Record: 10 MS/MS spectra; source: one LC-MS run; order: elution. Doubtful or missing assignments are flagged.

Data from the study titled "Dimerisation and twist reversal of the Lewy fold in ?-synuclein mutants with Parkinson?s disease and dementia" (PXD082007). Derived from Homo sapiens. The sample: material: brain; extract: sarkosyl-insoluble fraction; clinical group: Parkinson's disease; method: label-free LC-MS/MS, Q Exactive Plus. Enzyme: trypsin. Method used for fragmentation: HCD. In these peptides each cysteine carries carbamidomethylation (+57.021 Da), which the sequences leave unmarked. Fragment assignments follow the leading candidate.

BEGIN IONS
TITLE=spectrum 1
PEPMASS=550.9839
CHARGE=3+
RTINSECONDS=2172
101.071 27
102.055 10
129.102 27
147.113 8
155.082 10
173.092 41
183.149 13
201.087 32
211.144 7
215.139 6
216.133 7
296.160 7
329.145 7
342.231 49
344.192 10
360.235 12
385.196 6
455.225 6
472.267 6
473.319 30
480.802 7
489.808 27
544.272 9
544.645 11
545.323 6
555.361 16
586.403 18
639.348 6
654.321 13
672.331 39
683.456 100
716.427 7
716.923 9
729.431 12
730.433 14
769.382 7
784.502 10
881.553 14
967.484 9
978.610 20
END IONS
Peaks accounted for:
y1	147.11
y3	360.24
y4	473.32
y5	586.40
y6	683.46
y6²⁺	342.23
y7	784.50
y8	881.55
y9	978.61
y9²⁺	489.81
b2	201.09
b3	329.15
b5	544.27
b6	672.33
b7	769.38
b7²⁺	385.20
b9	967.48
y1-H2O	129.10
y9-H2O²⁺	480.80
y10-NH3²⁺	545.32
y13-H2O²⁺	716.43
y13-NH3²⁺	716.92
b6-H2O	654.32
a2	173.09
p-H2O³⁺	544.65
internal PL-CO	183.15
internal PL	211.14
internal SK	216.13
internal PPT	296.16
internal QSK	344.19
imm Q	101.07
imm E	102.06
Top hit: AEQSKQPPTPLLGRK selected as M+1 [99%]
Molecular formula: C72H124N22O22 | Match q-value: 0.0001 | Residues whose order the peaks leave open: A1-E2, S4-K5, G13-R14

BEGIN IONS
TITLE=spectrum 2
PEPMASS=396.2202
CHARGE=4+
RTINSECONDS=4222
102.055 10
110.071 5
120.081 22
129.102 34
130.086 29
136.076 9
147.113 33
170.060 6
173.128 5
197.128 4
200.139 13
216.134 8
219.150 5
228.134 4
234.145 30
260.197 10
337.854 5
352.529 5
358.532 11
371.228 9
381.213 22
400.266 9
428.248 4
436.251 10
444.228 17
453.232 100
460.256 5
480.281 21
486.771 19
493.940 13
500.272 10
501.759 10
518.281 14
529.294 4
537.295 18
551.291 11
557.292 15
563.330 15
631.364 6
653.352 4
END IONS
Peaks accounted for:
y1	147.11
y2	234.15
y3	381.21
y4	480.28
y11³⁺	460.26
y12³⁺	493.94
b7²⁺	453.23
b8²⁺	501.76
b9²⁺	551.29
y1-H2O	129.10
y1-NH3	130.09
y2-H2O	216.13
b7-H2O²⁺	444.23
internal PV	197.13
imm E	102.06
imm F	120.08
Top hit: TTERFRNPVVFSK selected as M+1 [99%]
Molecular formula: C71H113N21O20 | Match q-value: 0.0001 | Residues whose order the peaks leave open: E3-N7

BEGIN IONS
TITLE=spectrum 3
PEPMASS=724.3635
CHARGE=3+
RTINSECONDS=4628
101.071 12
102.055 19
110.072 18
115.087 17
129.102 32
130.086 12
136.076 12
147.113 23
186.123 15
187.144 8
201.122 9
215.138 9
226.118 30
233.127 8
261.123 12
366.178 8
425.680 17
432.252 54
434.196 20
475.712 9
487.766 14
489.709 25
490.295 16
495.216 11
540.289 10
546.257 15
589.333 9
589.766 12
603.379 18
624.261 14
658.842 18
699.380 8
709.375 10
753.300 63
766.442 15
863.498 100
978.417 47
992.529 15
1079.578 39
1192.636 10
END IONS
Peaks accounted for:
y1	147.11
y4	490.30
y5	603.38
y6	766.44
y7	863.50
y7²⁺	432.25
y8	992.53
y9	1079.58
y9²⁺	540.29
y10	1192.64
y12²⁺	709.38
b3	366.18
b4	495.22
b5	624.26
b6	753.30
b7²⁺	425.68
b8	978.42
b8²⁺	489.71
b9²⁺	546.26
b10²⁺	589.77
y1-H2O	129.10
y1-NH3	130.09
y8-H2O²⁺	487.77
a2	201.12
internal PQ	226.12
internal PY-CO	233.13
internal PY	261.12
internal PYLSK	589.33
imm Q	101.07
imm E	102.06
imm H	110.07
imm Y	136.08
Top hit: LDHEEEPQLSEPYLSKQK selected as M+1 [99%]
Molecular formula: C95H148N24O34 | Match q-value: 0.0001 | Residues whose order the peaks leave open: L1-H3, S15-Q17

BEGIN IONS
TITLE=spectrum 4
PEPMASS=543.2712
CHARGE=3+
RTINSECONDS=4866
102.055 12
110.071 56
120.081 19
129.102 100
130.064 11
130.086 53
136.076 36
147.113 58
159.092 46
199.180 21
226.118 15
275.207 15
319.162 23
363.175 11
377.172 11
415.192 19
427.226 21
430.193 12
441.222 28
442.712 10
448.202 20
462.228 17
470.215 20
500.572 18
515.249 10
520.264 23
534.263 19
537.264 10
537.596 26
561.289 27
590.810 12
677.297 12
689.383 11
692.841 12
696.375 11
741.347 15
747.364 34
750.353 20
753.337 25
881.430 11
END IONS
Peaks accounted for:
y1	147.11
y3	319.16
y4	448.20
y5	561.29
y6	747.36
y7²⁺	442.71
y11²⁺	692.84
y11³⁺	462.23
y12²⁺	750.35
y12³⁺	500.57
b7	881.43
b7²⁺	441.22
b8²⁺	534.26
b9²⁺	590.81
b12²⁺	741.35
y1-H2O	129.10
y1-NH3	130.09
y4-H2O	430.19
b2-H2O	226.12
p-H2O³⁺	537.26
p-NH3³⁺	537.60
imm E	102.06
imm H	110.07
imm W	159.09
Top hit: KN(deam)RGWTHWIEGDK [95%]
Molecular formula: C73H106N22O21 | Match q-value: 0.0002 | Residues whose order the peaks leave open: R3-T6, G11-D12

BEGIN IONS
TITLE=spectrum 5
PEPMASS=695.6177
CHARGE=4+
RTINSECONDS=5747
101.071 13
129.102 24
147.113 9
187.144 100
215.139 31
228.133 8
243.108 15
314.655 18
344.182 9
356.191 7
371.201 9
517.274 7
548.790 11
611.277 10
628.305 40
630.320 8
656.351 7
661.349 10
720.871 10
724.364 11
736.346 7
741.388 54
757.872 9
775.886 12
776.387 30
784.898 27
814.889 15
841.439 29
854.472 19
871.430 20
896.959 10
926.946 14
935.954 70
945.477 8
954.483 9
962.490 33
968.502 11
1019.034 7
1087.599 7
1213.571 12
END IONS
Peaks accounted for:
y1	147.11
y5	661.35
y9	1087.60
y11²⁺	656.35
y12²⁺	720.87
y13²⁺	784.90
y14²⁺	841.44
y16²⁺	962.49
y17²⁺	1019.03
b5	628.31
b5²⁺	314.66
b6	741.39
b6²⁺	371.20
b7	854.47
b9²⁺	548.79
y1-H2O	129.10
y13-H2O²⁺	775.89
y13-NH3²⁺	776.39
y15-NH3²⁺	896.96
b5-NH3	611.28
b6-NH3	724.36
internal IN	228.13
internal NQ	243.11
internal INQ	356.19
imm Q	101.07
Top hit: KENQQIINQIQESHAEIIQEKEK selected as M+2 [99%]
Molecular formula: C118H197N35O42 | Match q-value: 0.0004 | Residues whose order the peaks leave open: K1-Q5, N8-Q9, S13-H14, A15-I18, Q19-E22

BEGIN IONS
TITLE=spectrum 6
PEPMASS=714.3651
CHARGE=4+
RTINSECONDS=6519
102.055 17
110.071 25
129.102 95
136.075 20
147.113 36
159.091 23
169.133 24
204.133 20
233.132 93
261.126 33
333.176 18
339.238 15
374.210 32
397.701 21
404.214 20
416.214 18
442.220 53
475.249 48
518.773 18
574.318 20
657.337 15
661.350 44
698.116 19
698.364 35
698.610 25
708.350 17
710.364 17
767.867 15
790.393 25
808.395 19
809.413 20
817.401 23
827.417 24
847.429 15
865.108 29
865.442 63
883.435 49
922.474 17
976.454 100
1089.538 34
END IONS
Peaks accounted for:
y1	147.11
y3	333.18
y4	404.21
y5	475.25
y6	574.32
y8	790.39
y10	976.45
y11	1089.54
y23³⁺	827.42
y24³⁺	865.11
b2	261.13
b3	374.21
b14²⁺	809.41
y1-H2O	129.10
a2	233.13
p-CH4SO⁴⁺	698.12
imm E	102.06
imm H	110.07
imm Y	136.08
p-CH4SO⁴⁺ 13C	698.36
p-CH4SO⁴⁺ 13C2	698.61
y24³⁺ 13C	865.44
Top hit: M(ox)LISSIKEKYPSHSFIGEESVAAGEK selected as M+1 [90%]
Molecular formula: C126H201N31O42S | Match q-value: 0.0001 | Residues whose order the peaks leave open: M1-L2, S4-S14, G17-E18, E19-S20, G24-E25

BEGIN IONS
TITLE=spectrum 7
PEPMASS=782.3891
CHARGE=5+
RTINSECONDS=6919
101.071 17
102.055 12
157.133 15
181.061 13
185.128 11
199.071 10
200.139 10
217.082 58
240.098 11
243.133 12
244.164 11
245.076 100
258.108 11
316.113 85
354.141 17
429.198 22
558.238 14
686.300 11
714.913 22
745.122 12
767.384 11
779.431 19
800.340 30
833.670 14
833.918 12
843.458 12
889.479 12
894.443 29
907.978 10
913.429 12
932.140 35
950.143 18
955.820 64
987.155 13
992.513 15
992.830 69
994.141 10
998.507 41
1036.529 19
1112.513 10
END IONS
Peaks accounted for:
y2	244.16
y12²⁺	714.91
y13²⁺	779.43
y14²⁺	843.46
y15²⁺	907.98
y22³⁺	894.44
y23³⁺	932.14
y24³⁺	955.82
y25³⁺	998.51
b2	245.08
b3	316.11
b4	429.20
b5	558.24
b6	686.30
b7	800.34
b8	913.43
b10	1112.51
a2	217.08
internal AL-CO	157.13
internal AL	185.13
internal EQ-H2O	240.10
internal LE	243.13
internal EQ	258.11
imm Q	101.07
imm E	102.06
Top hit: DEALEQNIQALEENHQTQEQESLVQEDKTRKPK selected as M+2 [85%]
Molecular formula: C162H265N49O63 | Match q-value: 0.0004 | Residues whose order the peaks leave open: D1-E2, E12-Q18, S22-K31, P32-K33

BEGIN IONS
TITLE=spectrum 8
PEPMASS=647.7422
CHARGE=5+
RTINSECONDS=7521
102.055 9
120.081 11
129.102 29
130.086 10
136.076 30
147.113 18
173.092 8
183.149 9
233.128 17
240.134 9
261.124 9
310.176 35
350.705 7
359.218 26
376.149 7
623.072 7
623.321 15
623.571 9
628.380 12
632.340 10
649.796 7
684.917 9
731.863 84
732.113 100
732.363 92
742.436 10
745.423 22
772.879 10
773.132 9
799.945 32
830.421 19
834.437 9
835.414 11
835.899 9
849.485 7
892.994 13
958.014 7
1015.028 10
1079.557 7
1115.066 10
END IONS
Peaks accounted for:
y1	147.11
y11²⁺	628.38
y12²⁺	684.92
y13²⁺	742.44
y14²⁺	799.95
y15²⁺	849.49
y16²⁺	892.99
y18²⁺	1015.03
y19²⁺	1079.56
y20²⁺	1115.07
y22³⁺	830.42
b2²⁺	129.10
b5	632.34
b6	745.42
y1-NH3	130.09
internal PDY	376.15
imm E	102.06
imm Y	136.08
Top hit: KKPDYLPYAEDESVDDLAQQKPRSILSK selected as M+1 [90%]
Molecular formula: C143H229N37O48 | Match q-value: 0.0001 | Residues whose order the peaks leave open: P3-Y5, P7-Y8, D11-E12, A18-S27

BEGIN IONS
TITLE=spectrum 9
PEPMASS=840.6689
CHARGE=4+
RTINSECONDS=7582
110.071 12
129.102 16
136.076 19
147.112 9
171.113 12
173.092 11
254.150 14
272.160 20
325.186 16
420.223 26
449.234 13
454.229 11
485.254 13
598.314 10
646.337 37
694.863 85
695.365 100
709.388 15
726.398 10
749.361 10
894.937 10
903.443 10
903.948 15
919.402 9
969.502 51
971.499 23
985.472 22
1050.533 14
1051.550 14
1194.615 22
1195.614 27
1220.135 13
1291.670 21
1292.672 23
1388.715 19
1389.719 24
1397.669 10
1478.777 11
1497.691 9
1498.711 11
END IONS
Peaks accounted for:
y1	147.11
y4	449.23
y6	709.39
y8	969.50
y8²⁺	485.25
y10	1194.62
y11	1291.67
y11²⁺	646.34
y12	1388.72
y12²⁺	694.86
b2	171.11
b3	272.16
b10	919.40
b18²⁺	903.44
y1-H2O	129.10
y27-H2O²⁺	1498.71
b3-H2O	254.15
b4-H2O	325.19
b5-H2O	454.23
b18-NH3²⁺	894.94
internal TA	173.09
internal PPPQ	420.22
imm H	110.07
imm Y	136.08
y12²⁺ 13C	695.37
b18²⁺ 13C	903.95
y10 13C	1195.61
y11 13C	1292.67
y12 13C	1389.72
Top hit: LGTAETGSSDPLGTRPQHYPPPQPYFITNSK selected as M+3 [60%]; or LGTAETGSSDPLGTRPQ(deam)HYPPPQPYFITNSK selected as M+2 [30%]
A deamidated peptide is hard to tell from a heavier isotope of the unmodified one.

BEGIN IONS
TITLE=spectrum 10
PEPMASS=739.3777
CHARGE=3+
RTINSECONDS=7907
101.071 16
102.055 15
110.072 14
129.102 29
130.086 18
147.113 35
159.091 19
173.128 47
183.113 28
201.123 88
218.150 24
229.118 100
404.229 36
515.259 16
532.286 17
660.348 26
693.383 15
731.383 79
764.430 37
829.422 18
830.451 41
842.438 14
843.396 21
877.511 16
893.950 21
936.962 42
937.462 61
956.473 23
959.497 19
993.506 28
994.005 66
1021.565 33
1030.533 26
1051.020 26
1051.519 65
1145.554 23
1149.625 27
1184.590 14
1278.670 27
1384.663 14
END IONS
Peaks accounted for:
y1	147.11
y2	218.15
y3	404.23
y4	532.29
y5	660.35
y6	731.38
y7	830.45
y8	959.50
y9	1030.53
y10	1145.55
y16²⁺	936.96
y17²⁺	993.51
y18²⁺	1051.02
b2	229.12
b7	842.44
b10	1184.59
b12	1384.66
y1-H2O	129.10
y1-NH3	130.09
y4-NH3	515.26
a2	201.12
imm Q	101.07
imm E	102.06
imm W	159.09
y16²⁺ 13C	937.46
y17²⁺ 13C	994.01
y18²⁺ 13C	1051.52
Top hit: IDLSEQRQVDAEVAQQWAK selected as M+2 [99%]
Molecular formula: C95H152N28O33 | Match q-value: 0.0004 | Residues whose order the peaks leave open: S4-R7, Q8-V9